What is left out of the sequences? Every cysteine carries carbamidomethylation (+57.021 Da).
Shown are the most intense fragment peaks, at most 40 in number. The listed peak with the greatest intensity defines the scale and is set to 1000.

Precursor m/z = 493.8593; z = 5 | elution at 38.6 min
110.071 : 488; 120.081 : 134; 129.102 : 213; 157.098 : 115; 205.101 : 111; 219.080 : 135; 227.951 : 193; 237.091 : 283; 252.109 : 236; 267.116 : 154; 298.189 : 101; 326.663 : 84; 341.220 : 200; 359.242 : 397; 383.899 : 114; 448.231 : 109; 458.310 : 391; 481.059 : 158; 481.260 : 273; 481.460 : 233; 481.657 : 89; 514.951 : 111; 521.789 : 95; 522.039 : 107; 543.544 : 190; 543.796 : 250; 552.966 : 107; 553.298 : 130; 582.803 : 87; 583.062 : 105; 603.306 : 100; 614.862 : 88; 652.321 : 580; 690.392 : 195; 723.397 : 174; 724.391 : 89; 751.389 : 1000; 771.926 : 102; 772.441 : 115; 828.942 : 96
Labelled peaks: [(110.07, "imm H"), (120.08, "imm F"), (267.12, "a2"), (298.19, "y5++"), (359.24, "y3"), (383.90, "y10+++"), (458.31, "y4"), (481.06, "precursor-CH4SO^5"), (481.26, "precursor-CH4SO^5 iso1"), (481.46, "precursor-CH4SO^5 iso2"), (481.66, "precursor-CH4SO^5 iso3"), (514.95, "y13+++"), (552.97, "y14+++"), (553.30, "y14+++ iso1"), (690.39, "y12++"), (724.39, "y19+++"), (771.93, "y13++"), (828.94, "y14++")]
Peptide matches:
1. M(ox)FSGEKINYTEDRAVLHVALR (confidence 90%)
Formula: C108H173N31O33S; Share of listed intensity explained: 42%; Measured neutral mass: 2464.260 Da; Order taken from the database: M1-F2, S3-I7, T10-E11, D12-L16, A19-R21

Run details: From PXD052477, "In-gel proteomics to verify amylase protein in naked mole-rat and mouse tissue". The study's record names Mus musculus and Heterocephalus glaber. Cleaved with trypsin. Acquisition details: instrument Orbitrap Exploris 480, fragmentation HCD.